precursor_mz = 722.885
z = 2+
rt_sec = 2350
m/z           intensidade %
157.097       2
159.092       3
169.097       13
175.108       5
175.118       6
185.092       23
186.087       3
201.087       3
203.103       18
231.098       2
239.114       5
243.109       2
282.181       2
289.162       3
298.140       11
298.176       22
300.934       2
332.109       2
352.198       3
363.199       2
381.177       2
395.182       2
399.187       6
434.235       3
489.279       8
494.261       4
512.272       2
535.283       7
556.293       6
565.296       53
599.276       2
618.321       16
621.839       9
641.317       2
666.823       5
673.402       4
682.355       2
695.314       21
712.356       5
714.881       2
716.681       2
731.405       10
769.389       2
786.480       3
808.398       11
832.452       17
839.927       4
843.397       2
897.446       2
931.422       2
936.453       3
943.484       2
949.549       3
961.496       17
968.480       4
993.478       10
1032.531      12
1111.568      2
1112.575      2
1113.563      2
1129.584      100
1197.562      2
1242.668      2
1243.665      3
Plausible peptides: {"TTIPAETIESINR": 0.99}
Mods: none
Molecular formula: C61H105N17O23
Monoisotopic mass: 1443.7569 Da
Matched intensity: 74%
Bonds covered: 10 of 12
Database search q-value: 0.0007
Annotation:
- 169.097: PA internal
- 175.108: a2
- 175.118: y1
- 185.092: b2-H2O
- 201.087: AE internal
- 203.103: b2
- 231.098: ET internal
- 282.181: IPA internal
- 289.162: y2
- 298.140: PAE internal
- 298.176: b3-H2O
- 399.187: PAET internal
- 489.279: y4
- 512.272: PAETI internal
- 556.293: y10-H2O 2+
- 565.296: y10 2+
- 618.321: y5
- 621.839: y11 2+
- 641.317: PAETIE internal
- 731.405: y6
- 832.452: y7
- 943.484: y8-H2O
- 961.496: y8
- 1032.531: y9
- 1111.568: y10-H2O
- 1112.575: y10-H2O isotope
- 1129.584: y10
- 1242.668: y11
- 1243.665: y11 isotope
Likely co-fragmented peptide: WAHFGIMSNQGQIC(+57.02)TATSR, 3+, precursor 722.34. Ions: y3 363.199, b3 395.182, y4 434.235, y5 535.283, b5 599.276, y6 695.314, b6 712.356, y7 808.398, b7 843.397, y8 936.453, y9 993.478

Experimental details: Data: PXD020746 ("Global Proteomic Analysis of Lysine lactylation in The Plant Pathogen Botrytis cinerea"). Cleavage enzyme: trypsin. Note that the data were acquired on Q Exactive HF with HCD fragmentation.